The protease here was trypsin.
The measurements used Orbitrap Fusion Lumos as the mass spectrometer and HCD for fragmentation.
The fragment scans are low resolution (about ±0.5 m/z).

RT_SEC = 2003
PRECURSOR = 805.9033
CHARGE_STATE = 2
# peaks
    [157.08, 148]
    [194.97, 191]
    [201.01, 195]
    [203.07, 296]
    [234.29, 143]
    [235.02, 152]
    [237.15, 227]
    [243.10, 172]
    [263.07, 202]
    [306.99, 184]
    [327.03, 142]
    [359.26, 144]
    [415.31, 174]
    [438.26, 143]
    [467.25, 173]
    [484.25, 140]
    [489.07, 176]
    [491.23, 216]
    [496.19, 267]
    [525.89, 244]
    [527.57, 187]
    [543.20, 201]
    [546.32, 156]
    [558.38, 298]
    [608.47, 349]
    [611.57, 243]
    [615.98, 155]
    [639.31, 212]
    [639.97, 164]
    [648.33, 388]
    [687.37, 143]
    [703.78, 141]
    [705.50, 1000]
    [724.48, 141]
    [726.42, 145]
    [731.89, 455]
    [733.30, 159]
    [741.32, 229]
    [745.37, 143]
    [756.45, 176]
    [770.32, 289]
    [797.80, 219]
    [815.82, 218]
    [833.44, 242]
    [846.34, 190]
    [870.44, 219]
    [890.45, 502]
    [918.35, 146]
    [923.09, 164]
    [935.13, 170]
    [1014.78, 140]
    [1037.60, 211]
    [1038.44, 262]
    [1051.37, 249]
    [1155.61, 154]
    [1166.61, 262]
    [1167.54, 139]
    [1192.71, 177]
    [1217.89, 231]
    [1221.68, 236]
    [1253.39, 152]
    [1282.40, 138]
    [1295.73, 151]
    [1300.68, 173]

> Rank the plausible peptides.
MALEEFGKPFGTQR (99%)

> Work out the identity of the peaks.
608.47: y5; 705.50: y6; 833.44: y7; 890.45: y8; 1037.60: y9; 1166.61: y10; 1295.73: y11; 648.33: y11++; 203.07: b2; 157.08: y1-H2O; 687.37: y6-H2O; 546.32: a5; 1167.54: y10 isotope

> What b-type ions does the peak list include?
b2.